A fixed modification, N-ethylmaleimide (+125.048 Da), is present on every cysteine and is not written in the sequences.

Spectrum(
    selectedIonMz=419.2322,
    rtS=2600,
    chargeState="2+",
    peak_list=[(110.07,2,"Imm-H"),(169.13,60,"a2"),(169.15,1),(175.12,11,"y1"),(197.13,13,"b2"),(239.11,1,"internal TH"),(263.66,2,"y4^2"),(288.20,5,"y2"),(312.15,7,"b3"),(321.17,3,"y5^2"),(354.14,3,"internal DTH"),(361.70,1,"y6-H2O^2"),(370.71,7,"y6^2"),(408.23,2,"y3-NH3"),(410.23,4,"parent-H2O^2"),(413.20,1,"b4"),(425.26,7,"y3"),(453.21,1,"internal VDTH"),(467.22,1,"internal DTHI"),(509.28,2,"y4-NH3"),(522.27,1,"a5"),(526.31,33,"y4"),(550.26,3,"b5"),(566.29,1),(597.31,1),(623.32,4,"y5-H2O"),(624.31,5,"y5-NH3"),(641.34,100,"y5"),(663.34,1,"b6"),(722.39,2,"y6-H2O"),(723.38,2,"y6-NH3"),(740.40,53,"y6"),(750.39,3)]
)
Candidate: PVDTHIR
Probability: 0.99
Runners-up: none
Modified residues: none
Protein: Cytochrome c oxidase subunit 2 (FGENESH: predicted gene_4.2, A0A0K3CCV0)
Protein positions: 134-140
Taxon: Rhodotorula toruloides
Peptide ends: one end was not made by the enzyme

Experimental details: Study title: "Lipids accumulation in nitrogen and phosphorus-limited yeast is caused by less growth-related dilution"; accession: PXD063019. The study's record names Yarrowia lipolytica and Rhodotorula toruloides. Conditions of this sample: strain: IFO0880; material: cells; method: label-free data-dependent acquisition, Orbitrap Fusion Lumos. Enzymatic digestion was performed using trypsin. Spectra were acquired by HCD fragmentation.